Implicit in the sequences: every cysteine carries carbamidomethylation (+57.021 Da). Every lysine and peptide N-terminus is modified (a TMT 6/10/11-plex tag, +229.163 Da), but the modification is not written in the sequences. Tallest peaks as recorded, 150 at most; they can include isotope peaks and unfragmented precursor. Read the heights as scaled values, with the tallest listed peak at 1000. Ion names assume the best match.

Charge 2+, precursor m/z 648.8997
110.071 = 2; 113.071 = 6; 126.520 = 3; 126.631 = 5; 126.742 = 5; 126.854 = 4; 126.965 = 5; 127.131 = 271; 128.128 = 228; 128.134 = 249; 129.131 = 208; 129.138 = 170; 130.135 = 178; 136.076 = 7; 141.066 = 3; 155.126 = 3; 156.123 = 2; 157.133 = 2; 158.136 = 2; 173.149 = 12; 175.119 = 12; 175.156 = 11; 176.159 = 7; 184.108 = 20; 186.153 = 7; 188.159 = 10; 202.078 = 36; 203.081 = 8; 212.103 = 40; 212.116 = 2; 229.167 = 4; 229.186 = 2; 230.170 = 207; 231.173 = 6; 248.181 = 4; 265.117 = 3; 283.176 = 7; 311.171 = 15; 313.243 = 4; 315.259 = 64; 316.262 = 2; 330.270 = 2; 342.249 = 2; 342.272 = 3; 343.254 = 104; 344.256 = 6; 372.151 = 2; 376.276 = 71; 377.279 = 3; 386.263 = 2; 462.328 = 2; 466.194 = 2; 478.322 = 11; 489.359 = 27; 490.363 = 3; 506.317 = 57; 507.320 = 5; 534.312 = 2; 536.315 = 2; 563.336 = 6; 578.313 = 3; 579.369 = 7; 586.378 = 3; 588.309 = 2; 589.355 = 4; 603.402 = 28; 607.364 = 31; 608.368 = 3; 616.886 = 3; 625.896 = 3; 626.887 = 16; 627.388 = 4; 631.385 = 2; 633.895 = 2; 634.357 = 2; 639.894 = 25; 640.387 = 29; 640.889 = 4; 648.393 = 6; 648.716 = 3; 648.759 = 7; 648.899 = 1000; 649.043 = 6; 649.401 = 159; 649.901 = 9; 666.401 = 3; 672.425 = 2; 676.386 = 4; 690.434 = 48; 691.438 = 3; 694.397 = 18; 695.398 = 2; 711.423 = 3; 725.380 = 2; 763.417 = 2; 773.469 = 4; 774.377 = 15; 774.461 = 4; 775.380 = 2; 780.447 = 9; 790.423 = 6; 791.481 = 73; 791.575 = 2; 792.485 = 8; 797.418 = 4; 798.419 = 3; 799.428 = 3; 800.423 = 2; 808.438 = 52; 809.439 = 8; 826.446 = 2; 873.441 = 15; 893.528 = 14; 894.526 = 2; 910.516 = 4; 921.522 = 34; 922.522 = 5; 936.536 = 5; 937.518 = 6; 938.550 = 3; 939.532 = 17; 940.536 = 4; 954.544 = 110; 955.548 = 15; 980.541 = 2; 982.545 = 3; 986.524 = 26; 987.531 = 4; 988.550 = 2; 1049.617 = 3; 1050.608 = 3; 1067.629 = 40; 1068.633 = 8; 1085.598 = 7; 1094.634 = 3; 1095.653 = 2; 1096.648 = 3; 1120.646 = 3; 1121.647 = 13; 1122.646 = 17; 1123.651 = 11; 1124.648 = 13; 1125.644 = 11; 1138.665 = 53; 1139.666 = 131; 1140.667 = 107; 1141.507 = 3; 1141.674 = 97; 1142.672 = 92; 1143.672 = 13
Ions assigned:
m/z 127.13: reporter
m/z 128.13: reporter
m/z 128.13: reporter
m/z 129.13: reporter
m/z 129.14: reporter
m/z 130.14: reporter
m/z 136.08: imm(Y)
m/z 230.17: cleaved tag
m/z 231.17: cleaved tag M+1
m/z 265.12: int YT
m/z 315.26: a1
m/z 316.26: a1 M+1
m/z 343.25: b1
m/z 344.26: b1 M+1
m/z 376.28: y1
m/z 377.28: y1 M+1
m/z 466.19: int YTSN
m/z 478.32: a2
m/z 489.36: y2
m/z 490.36: y2 M+1
m/z 506.32: b2
m/z 507.32: b2 M+1
m/z 579.37: a3
m/z 586.38: y3-NH3
m/z 589.36: b3-H2O
m/z 603.40: y3
m/z 607.36: b3
m/z 608.37: b3 M+1
m/z 639.89: p-H2O++
m/z 640.39: p-NH3++
m/z 640.89: p-NH3++ M+1
m/z 648.90: p++
m/z 649.40: p++ M+1
m/z 649.90: p++ M+2
m/z 666.40: a4
m/z 672.43: y4-H2O
m/z 676.39: b4-H2O
m/z 690.43: y4
m/z 691.44: y4 M+1
m/z 694.40: b4
m/z 695.40: b4 M+1
m/z 773.47: y5-H2O
m/z 774.46: y5-NH3
m/z 780.45: a5
m/z 790.42: b5-H2O
m/z 791.48: y5
m/z 792.49: y5 M+1
m/z 808.44: b5
m/z 809.44: b5 M+1
m/z 893.53: a6
m/z 894.53: a6 M+1
m/z 921.52: b6
m/z 922.52: b6 M+1
m/z 936.54: y6-H2O
m/z 937.52: y6-NH3
m/z 954.54: y6
m/z 955.55: y6 M+1
Assignment: LYTSNIK (60%); alternatively LYTSNLK (35%)
Observed mass: 1295.785 Da

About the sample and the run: The sample comes from Chryseobacterium sp. P567. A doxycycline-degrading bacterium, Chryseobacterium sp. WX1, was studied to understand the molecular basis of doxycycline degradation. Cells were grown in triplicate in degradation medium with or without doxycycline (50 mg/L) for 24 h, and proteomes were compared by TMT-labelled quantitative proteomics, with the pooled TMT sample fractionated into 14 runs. Sample conditions: strain: WX1; material: cells; time: 24 h; medium: doxycycline degradation medium. Digestion: trypsin. MS/MS on Orbitrap Exploris 480, fragmentation by HCD.